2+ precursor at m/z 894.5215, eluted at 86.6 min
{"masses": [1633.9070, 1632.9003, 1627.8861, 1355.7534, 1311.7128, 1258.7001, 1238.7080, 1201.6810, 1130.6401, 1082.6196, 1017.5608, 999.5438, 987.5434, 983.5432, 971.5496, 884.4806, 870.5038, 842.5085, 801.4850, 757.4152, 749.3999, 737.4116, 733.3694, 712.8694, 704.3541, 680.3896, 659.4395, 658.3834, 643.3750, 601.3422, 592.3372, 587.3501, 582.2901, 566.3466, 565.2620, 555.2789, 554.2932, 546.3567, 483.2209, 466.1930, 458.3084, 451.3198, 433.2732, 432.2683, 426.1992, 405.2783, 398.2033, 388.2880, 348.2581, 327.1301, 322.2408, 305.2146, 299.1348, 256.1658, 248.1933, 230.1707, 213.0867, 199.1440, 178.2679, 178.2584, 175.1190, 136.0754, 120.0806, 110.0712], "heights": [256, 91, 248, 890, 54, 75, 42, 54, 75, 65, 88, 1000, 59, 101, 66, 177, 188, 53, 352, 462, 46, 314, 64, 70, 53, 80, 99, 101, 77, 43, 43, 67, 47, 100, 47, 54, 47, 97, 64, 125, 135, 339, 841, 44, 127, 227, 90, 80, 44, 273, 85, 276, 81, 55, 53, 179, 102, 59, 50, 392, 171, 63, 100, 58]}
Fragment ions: y1 +R (175.1190), y4 +AVL (458.3084), y7 +LTE (801.4850), y9 +TD (1017.5608), y10 +I (1130.6401), y11 2+ +A (601.3422), y12 +G (1258.7001), y13 +P (1355.7534), b1 +[+304.2071]-Q (433.2732), b3 +PG (587.3501), b4 +A (658.3834), b7 +ITD (987.5434), b9 +LT (1201.6810), y9-H2O (999.5438), y11-H2O 2+ (592.3372), b8-H2O (1082.6196), a1 (405.2783), int(PGAITD) (555.2789), tag ion (305.2146)
Rank 1: [+304.2071]-QPGAITDLTEAVLR
Certainty: 90%
Modified residues: a TMTpro tag on the N-terminus
Chemical formula: C72[13C]7H135N19[15N]2O25
Monoisotopic mass: 1787.0114 Da
Precursor mass error: +9.6 ppm
Explained intensity: 46%
Cleavages seen: 9 of 13
Source protein: Microtubule-associated protein (Map4, A0A0G2JFH2)
Location: 457-470
Order taken from the database: T6-D7, L8-T9, A11-L13

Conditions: The material is from Mus musculus. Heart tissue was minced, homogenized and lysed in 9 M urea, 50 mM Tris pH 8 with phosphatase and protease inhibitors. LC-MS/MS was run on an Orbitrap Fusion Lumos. Conditions of this sample: material: heart. Digestion enzyme: trypsin. Tandem mass spectra were obtained on Orbitrap Fusion Lumos by means of HCD fragmentation.